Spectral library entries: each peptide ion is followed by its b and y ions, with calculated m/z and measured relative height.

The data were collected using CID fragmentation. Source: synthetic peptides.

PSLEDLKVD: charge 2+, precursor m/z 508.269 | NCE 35
(185.0921,18) <b2>
(233.1132,26) <y2>
(298.1761,8) <b3>
(359.6845,3) <y6^2>
(361.2082,24) <y3>
(392.2160,10) <b7^2>
(416.2266,4) <y7^2>
(427.2187,23) <b4>
(441.7502,100) <b8^2>
(459.7426,12) <y8^2>
(474.2922,60) <y4>
(542.2457,67) <b5>
(589.3192,27) <y5>
(655.3297,22) <b6>
(718.3618,33) <y6>
(783.4247,58) <b7>
(831.4458,48) <y7>
(882.4931,6) <b8>
(918.4778,28) <y8>

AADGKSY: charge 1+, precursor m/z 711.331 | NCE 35
(258.1085,7) <b3>
(269.1132,2) <y2>
(315.1299,26) <b4>
(397.2082,8) <y3>
(443.2249,88) <b5>
(454.2296,37) <y4>
(530.2569,100) <b6>
(569.2566,25) <y5>
(640.2937,3) <y6>

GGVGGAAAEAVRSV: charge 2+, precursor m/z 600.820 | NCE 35
(205.1183,7) <y2>
(214.1186,2) <b3>
(271.1401,3) <b4>
(328.1616,5) <b5>
(361.2194,66) <y3>
(399.1987,15) <b6>
(460.2878,32) <y4>
(465.7538,1) <y10^2>
(470.2358,16) <b7>
(494.2645,6) <y11^2>
(498.7647,100) <b12^2>
(531.3250,37) <y5>
(541.2729,17) <b8>
(542.2807,66) <b13^2>
(543.7988,10) <y12^2>
(572.3094,2) <y13^2>
(660.3675,48) <y6>
(670.3155,18) <b9>
(731.4046,60) <y7>
(741.3526,21) <b10>
(802.4418,57) <y8>
(840.4210,46) <b11>
(873.4789,11) <y9>
(930.5003,14) <y10>
(987.5218,15) <y11>
(996.5221,26) <b12>
(1083.5542,1) <b13>

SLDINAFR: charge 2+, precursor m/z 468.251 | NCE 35
(175.1190,3) <y1>
(201.1234,26) <b2>
(316.1503,17) <b3>
(322.1874,9) <y2>
(368.1928,3) <y6^2>
(393.2245,7) <y3>
(424.7349,2) <y7^2>
(429.2344,12) <b4>
(507.2674,30) <y4>
(543.2773,3) <b5>
(614.3144,3) <b6>
(620.3515,16) <y5>
(735.3784,100) <y6>
(761.3828,2) <b7>

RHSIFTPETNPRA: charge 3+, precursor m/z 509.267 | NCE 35
(247.6453,2) <b4^2>
(294.1673,2) <b2>
(321.1795,7) <b5^2>
(343.2088,9) <y3>
(344.1747,2) <y6^2>
(371.7034,29) <b6^2>
(381.1993,2) <b3>
(392.7010,100) <y7^2>
(420.2298,3) <b7^2>
(443.2249,14) <y8^2>
(457.2518,7) <y4>
(484.7511,10) <b8^2>
(494.2834,17) <b4>
(535.2749,3) <b9^2>
(558.2994,11) <y5>
(592.2964,6) <b10^2>
(641.3518,10) <b5>
(685.3466,1) <y12^2>
(687.3420,6) <y6>
(718.8733,7) <b12^2>
(742.3995,32) <b6>
(784.3948,27) <y7>
(885.4424,2) <y8>

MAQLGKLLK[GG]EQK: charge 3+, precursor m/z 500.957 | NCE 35
(203.0849,11) <b2>
(275.1714,6) <y2>
(323.6796,2) <y4^2>
(331.1435,14) <b3>
(371.7177,5) <b7^2>
(380.2216,4) <y5^2>
(404.2140,3) <y3>
(428.2597,63) <b8^2>
(436.7636,7) <y6^2>
(444.2275,20) <b4>
(529.3218,85) <y8^2>
(549.3286,5) <b9^2>
(585.8639,82) <y9^2>
(613.8499,12) <b10^2>
(629.3439,7) <b6>
(646.3519,12) <y4>
(649.8932,100) <y10^2>
(677.8792,8) <b11^2>
(685.4117,68) <y11^2>
(742.4280,4) <b7>
(759.4359,7) <y5>
(855.5121,3) <b8>
(872.5200,3) <y6>

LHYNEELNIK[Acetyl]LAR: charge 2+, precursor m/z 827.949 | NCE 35
(246.1561,3) <y2>
(251.1503,25) <b2>
(359.2401,11) <y3>
(414.2136,26) <b3>
(528.2565,8) <b4>
(529.3456,35) <y4>
(642.4297,13) <y5>
(657.2991,17) <b5>
(702.8777,3) <y11^2>
(740.8934,1) <b12^2>
(756.4727,32) <y6>
(771.4072,63) <y12^2>
(786.3417,16) <b6>
(869.5567,26) <y7>
(899.4258,15) <b7>
(998.5993,32) <y8>
(1013.4687,9) <b8>
(1126.5527,23) <b9>
(1127.6418,33) <y9>
(1241.6848,49) <y10>
(1296.6583,12) <b10>
(1404.7482,100) <y11>
(1409.7423,6) <b11>
(1480.7794,7) <b12>

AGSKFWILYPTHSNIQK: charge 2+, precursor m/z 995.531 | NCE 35
(344.1928,1) <b4>
(452.2580,1) <b8^2>
(491.2613,8) <b5>
(502.2984,2) <y4>
(589.3304,5) <y5>
(632.8398,2) <b11^2>
(677.3406,10) <b6>
(701.3693,2) <b12^2>
(726.3893,6) <y6>
(790.4246,28) <b7>
(823.9381,4) <y13^2>
(827.4370,2) <y7>
(858.4489,5) <b15^2>
(887.9856,2) <y14^2>
(903.5087,42) <b8>
(922.4781,19) <b16^2>
(924.4897,100) <y8>
(931.5016,12) <y15^2>
(960.0123,5) <y16^2>
(1066.5720,61) <b9>
(1087.5531,59) <y9>
(1163.6248,1) <b10>
(1200.6372,48) <y10>
(1264.6725,1) <b11>
(1313.7212,23) <y11>
(1401.7313,5) <b12>
(1488.7634,3) <b13>
(1499.8005,13) <y12>
(1602.8064,2) <b14>
(1646.8689,6) <y13>
(1715.8904,8) <b15>

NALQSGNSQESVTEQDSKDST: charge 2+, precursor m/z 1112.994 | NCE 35
(427.2299,2) <b4>
(450.2195,3) <y4>
(514.2620,2) <b5>
(537.2515,13) <y5>
(571.2834,2) <b6>
(652.2784,12) <y6>
(685.3264,4) <b7>
(727.3181,2) <y13^2>
(772.3584,6) <b8>
(780.3370,15) <y7>
(856.3663,2) <y16^2>
(899.8823,4) <y17^2>
(900.4170,8) <b9>
(909.3796,23) <y8>
(952.4351,2) <b18^2>
(963.9116,23) <y18^2>
(1010.4272,100) <y9>
(1020.4536,37) <y19^2>
(1029.4596,17) <b10>
(1053.4645,27) <b20^2>
(1196.5277,30) <y11>
(1215.5601,24) <b12>
(1316.6077,9) <b13>
(1325.5703,12) <y12>
(1445.6503,11) <b14>
(1453.6289,4) <y13>
(1540.6609,9) <y14>
(1573.7089,7) <b15>
(1654.7039,4) <y15>
(1688.7358,9) <b16>
(1711.7253,6) <y16>
(1775.7678,3) <b17>
(1798.7573,15) <y17>
(1926.8159,2) <y18>

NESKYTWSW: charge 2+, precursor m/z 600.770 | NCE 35
(205.0972,25) <y1>
(244.0928,33) <b2>
(292.1292,46) <y2>
(331.1248,8) <b3>
(455.2087,1) <b7^2>
(459.2198,8) <b4>
(478.2085,22) <y3>
(479.2269,5) <y7^2>
(498.7247,7) <b8^2>
(543.7482,7) <y8^2>
(579.2562,11) <y4>
(622.2831,8) <b5>
(723.3308,24) <b6>
(742.3195,16) <y5>
(870.4145,15) <y6>
(909.4101,52) <b7>
(957.4465,100) <y7>
(996.4421,53) <b8>
(1086.4891,1) <y8>

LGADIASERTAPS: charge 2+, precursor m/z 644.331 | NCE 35
(203.1026,21) <y2>
(274.1397,2) <y3>
(357.1768,8) <b4>
(457.2405,1) <b9^2>
(470.2609,11) <b5>
(507.7644,3) <b10^2>
(523.7593,2) <y10^2>
(531.2885,6) <y5>
(541.2980,8) <b6>
(543.2829,15) <b11^2>
(587.7886,1) <y12^2>
(591.8093,11) <b12^2>
(628.3301,3) <b7>
(660.3311,6) <y6>
(747.3632,21) <y7>
(757.3727,2) <b8>
(818.4003,35) <y8>
(913.4738,5) <b9>
(931.4843,7) <y9>
(1014.5214,8) <b10>
(1046.5112,3) <y10>
(1085.5586,100) <b11>

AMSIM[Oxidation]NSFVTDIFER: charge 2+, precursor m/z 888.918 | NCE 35
(290.1169,2) <b3>
(304.1616,7) <y2>
(403.2010,2) <b4>
(451.2299,47) <y3>
(513.7664,1) <y8^2>
(550.2364,6) <b5>
(557.2824,1) <y9^2>
(564.3140,23) <y4>
(614.3038,1) <y10^2>
(664.2793,7) <b6>
(679.3409,40) <y5>
(687.8215,20) <y11^2>
(744.3636,18) <y12^2>
(751.3113,8) <b7>
(780.3887,100) <y6>
(787.8796,38) <y13^2>
(853.3998,7) <y14^2>
(879.4570,84) <y7>
(898.3798,3) <b8>
(997.4482,17) <b9>
(1026.5255,55) <y8>
(1098.4958,7) <b10>
(1113.5575,35) <y9>
(1213.5228,12) <b11>
(1227.6005,41) <y10>
(1326.6068,17) <b12>
(1374.6359,40) <y11>
(1473.6753,3) <b13>
(1487.7198,2) <y12>
(1574.7520,4) <y13>
(1602.7179,5) <b14>